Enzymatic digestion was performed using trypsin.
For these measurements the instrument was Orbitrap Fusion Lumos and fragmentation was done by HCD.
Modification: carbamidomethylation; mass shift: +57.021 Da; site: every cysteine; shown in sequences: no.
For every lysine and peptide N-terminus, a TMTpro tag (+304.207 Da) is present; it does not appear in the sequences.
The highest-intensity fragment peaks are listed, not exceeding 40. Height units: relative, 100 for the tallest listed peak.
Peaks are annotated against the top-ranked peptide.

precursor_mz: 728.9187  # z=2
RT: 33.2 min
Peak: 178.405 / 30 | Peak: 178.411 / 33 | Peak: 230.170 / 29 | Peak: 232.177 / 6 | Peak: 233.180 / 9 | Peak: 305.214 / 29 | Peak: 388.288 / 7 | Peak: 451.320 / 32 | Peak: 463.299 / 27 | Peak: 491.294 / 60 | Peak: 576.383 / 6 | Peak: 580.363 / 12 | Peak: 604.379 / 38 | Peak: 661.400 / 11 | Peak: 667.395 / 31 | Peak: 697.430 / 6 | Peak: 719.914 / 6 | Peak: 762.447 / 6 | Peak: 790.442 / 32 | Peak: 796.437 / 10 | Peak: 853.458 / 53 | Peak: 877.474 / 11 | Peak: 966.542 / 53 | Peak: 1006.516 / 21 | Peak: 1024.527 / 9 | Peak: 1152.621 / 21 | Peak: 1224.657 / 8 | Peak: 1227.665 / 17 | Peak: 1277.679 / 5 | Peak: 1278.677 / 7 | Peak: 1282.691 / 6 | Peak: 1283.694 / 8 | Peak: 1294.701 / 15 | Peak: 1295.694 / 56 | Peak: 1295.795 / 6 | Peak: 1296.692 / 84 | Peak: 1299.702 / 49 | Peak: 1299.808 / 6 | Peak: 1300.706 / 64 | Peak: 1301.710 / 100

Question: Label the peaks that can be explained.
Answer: y1 +K at 451.320; y2 +E at 580.363; y3 +S at 667.395; y4 +E at 796.437; y5 +G at 853.458; y6 +L at 966.542; b1 +W at 491.294; b2 +L at 604.379; b3 +G at 661.400; b4 +E at 790.442; b5 +S at 877.474; b6 +E at 1006.516; a1 at 463.299; a2 at 576.383; a4 at 762.447; parent-H2O++ at 719.914; cleaved tag at 305.214

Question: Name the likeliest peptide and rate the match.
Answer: WLGESEK
Conf.: 99%
Also possible: none found